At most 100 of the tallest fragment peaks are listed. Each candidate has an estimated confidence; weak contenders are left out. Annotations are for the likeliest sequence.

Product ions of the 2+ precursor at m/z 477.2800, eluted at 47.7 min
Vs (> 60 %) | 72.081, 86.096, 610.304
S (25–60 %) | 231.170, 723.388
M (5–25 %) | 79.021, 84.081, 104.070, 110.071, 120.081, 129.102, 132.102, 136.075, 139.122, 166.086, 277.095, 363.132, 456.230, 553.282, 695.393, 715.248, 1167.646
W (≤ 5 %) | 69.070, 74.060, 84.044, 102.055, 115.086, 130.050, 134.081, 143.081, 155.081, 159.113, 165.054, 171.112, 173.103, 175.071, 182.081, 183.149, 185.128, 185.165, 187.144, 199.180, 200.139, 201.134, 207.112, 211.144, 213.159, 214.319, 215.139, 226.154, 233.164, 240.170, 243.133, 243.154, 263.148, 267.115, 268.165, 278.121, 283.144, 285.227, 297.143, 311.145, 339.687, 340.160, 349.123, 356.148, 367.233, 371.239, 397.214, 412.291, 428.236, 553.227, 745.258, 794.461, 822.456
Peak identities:
132.102,y(1)+
231.170,y(2)+
456.230,b(4)+
553.282,b(5)+
610.304,b(6)+
723.388,b(7)+
822.456,b(8)+
213.159,y(2)-H2O+
297.143,b(6)-NH3++
428.236,a(4)+
695.393,a(7)+
794.461,a(8)+
155.081,int. PG
171.112,int. GI
268.165,int. PGI
367.233,int. PGIV
72.081,imm. V
86.096,imm. L/I
Rank 1: RANNPGIVL [confident]
Modifications: none; Elemental formula: C41H72N14O12; Order taken from the database: R1-N4

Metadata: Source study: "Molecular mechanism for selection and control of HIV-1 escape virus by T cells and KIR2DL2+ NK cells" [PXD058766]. Species in the dataset: Homo sapiens and Human immunodeficiency virus 1. HLA class I-peptide complexes immunoprecipitated with W6/32 from infected cells, acid-eluted, RP-HPLC pre-fractionated into odd/even pools; nanoLC C18 60 min gradient, Q Exactive HF-X DDA, HCD. Sample conditions: strain: CD4.221-C*12:02; material: B lymphoblastoid cells; treatment: HIV-1 NL4-3 infection; genotype: virus wild type; time: 3 days post infection; extract: HLA class I peptides (W6/32 immunoprecipitation); fraction: odd fraction pool. Protease treatment was omitted before the peptides were measured.